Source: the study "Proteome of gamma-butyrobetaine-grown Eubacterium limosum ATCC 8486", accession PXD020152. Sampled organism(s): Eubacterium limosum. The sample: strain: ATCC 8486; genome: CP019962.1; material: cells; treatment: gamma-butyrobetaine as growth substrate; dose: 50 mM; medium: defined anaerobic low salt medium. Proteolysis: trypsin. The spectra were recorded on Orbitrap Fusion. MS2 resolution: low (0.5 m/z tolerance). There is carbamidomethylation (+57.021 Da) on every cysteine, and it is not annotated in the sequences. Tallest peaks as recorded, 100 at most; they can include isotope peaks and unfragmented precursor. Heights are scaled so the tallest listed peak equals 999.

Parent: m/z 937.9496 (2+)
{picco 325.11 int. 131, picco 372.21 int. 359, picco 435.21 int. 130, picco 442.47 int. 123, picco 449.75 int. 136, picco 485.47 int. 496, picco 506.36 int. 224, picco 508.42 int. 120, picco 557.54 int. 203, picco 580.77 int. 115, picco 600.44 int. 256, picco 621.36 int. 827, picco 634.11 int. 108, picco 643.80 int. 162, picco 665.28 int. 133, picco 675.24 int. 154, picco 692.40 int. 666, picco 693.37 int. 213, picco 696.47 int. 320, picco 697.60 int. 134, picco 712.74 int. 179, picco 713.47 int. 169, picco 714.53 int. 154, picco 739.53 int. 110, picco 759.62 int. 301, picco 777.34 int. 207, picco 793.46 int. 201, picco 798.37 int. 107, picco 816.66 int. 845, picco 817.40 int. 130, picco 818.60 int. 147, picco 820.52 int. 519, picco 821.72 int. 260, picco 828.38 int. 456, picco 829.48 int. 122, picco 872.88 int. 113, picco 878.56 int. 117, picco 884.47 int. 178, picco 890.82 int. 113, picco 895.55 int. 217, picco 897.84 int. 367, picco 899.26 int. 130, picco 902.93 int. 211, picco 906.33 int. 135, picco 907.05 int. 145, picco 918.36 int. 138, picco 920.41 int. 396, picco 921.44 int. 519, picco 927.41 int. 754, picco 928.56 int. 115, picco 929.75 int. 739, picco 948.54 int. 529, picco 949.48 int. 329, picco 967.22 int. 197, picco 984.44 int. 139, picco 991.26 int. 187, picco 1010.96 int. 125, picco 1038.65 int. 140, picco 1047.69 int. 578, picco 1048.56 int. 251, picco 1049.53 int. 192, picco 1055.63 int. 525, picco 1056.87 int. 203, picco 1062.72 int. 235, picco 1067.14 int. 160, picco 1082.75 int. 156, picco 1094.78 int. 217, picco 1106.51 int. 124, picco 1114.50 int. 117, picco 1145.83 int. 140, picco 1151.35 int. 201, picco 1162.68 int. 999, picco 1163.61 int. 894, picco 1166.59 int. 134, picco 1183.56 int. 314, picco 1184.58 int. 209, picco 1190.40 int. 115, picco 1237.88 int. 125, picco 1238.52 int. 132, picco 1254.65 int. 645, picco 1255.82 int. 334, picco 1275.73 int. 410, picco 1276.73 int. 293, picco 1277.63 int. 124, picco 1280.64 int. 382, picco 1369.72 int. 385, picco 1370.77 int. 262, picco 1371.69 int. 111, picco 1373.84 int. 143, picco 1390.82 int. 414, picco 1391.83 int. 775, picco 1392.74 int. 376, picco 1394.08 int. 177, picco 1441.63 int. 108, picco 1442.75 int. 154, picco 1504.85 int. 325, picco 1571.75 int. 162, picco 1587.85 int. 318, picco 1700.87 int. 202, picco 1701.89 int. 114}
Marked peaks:
435.21 → y3
506.36 → y4
621.36 → y5
692.40 → y6
820.52 → y7
948.54 → y8
1047.69 → y9
1162.68 → y10
1275.73 → y11
1390.82 → y12
816.66 → y14++
372.21 → b3
485.47 → b4
600.44 → b5
713.47 → b6
828.38 → b7
927.41 → b8
1055.63 → b9
1183.56 → b10
1254.65 → b11
1369.72 → b12
1587.85 → b14
1700.87 → b15
1038.65 → b9-NH3
1166.59 → b10-NH3
693.37 → y6 isotope
829.48 → b7 isotope
928.56 → b8 isotope
949.48 → y8 isotope
1048.56 → y9 isotope
1163.61 → y10 isotope
1184.58 → b10 isotope
1255.82 → b11 isotope
1276.73 → y11 isotope
1370.77 → b12 isotope
1701.89 → b15 isotope
Call: NEQIDLDVQQADAM[Oxidation]LR
Estimated confidence: high
Elemental formula: C76H127N23O30S
Monoisotopic mass: 1873.8840 Da
Error: +0.3 ppm
Share of listed intensity explained: 53%
Cleavages seen: 14 of 15
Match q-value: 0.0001
Precursor neutral mass: 1873.885 Da
Order not shown by the fragments: N1-E2